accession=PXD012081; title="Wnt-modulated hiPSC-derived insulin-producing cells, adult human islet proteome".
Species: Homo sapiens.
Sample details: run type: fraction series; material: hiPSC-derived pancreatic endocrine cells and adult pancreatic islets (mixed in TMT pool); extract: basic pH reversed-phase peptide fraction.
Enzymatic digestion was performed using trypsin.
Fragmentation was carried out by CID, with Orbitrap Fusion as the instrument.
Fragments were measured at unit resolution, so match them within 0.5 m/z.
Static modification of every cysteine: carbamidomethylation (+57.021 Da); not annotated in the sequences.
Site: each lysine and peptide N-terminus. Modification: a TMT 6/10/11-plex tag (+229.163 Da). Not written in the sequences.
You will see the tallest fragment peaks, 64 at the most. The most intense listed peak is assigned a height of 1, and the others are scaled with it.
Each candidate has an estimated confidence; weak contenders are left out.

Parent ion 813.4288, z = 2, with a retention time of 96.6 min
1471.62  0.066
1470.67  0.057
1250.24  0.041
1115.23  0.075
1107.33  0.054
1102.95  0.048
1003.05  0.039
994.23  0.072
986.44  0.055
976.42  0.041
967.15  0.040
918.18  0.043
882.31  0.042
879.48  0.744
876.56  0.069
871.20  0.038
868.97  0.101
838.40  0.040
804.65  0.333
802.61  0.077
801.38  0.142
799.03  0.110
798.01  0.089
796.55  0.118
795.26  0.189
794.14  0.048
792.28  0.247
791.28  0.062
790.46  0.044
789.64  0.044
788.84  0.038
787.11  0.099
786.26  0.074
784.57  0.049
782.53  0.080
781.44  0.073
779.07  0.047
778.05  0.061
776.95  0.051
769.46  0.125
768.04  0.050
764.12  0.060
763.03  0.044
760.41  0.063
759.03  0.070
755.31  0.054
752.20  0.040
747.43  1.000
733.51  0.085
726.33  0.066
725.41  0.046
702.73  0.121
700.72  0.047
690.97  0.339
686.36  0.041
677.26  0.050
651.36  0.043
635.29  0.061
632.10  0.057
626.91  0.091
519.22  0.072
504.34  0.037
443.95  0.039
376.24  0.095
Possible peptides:
#1 CEIDPMFQK (confidence 0.99)
Calculated mass: 1624.8359 Da | Error: +4.4 ppm | Share of listed intensity explained: 37% | Bond coverage: 6 of 8 | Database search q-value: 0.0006 | Observed mass: 1624.843 Da
Peaks accounted for:
376.24 y1
504.34 y2
519.22 b2
651.36 y3
747.43 b4
782.53 y4
804.65 precursor-H2O++
879.48 y5
976.42 y6-H2O